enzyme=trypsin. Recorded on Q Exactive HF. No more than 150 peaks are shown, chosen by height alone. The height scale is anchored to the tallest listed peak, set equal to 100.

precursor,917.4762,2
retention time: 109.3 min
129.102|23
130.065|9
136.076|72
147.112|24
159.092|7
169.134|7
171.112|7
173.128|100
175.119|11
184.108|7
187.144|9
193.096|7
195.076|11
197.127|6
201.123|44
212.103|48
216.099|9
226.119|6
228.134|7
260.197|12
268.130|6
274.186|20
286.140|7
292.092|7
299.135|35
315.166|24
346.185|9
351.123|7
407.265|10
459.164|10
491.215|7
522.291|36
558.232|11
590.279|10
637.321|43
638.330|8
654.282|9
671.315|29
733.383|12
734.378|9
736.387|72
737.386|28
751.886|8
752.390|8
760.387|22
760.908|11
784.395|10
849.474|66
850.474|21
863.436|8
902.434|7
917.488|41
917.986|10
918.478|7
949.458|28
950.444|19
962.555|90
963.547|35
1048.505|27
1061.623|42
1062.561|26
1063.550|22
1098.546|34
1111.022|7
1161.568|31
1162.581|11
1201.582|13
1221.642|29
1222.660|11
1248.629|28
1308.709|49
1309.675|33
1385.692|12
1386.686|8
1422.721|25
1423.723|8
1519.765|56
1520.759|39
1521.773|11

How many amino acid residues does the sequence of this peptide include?
Length: 16 residues.

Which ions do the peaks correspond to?
y1 147.112 | y2 260.197 | y3 407.265 | y4 522.291 | y5 637.321 | y6 736.387 | y7 849.474 | y8 962.555 | y9 1061.623 | y10 1221.642 | y12 1422.721 | y13 1519.765 | y13++ 760.387 | b2 201.123 | b3 315.166 | y1-H2O 129.102 | y13-NH3++ 751.886 | a2 173.128 | internal NP-CO 184.108 | internal NP 212.103 | internal LN 228.134 | internal PNS 299.135 | internal PNSC(+57.02) 459.164 | internal DDFL 491.215 | internal PNSC(+57.02)V 558.232 | internal PNSC(+57.02)VL 671.315 | y5 13C 638.330 | y6 13C 737.386 | y13-NH3++ 13C 752.390 | y7 13C 850.474 | y12 13C 1423.723 | y13 13C 1520.759 | y13 13C2 1521.773

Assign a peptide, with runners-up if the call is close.
SLNPNSC(+57.02)VLIVDDFLK - confident, 99%
Probable second peptide in the scan: GIYPTSANFSTDLHSLGQFIQEGNR [z=3] - b2 171.112 | y1 175.119 | y3 346.185 | y7 863.436 | y11 1248.629 | y12 1385.692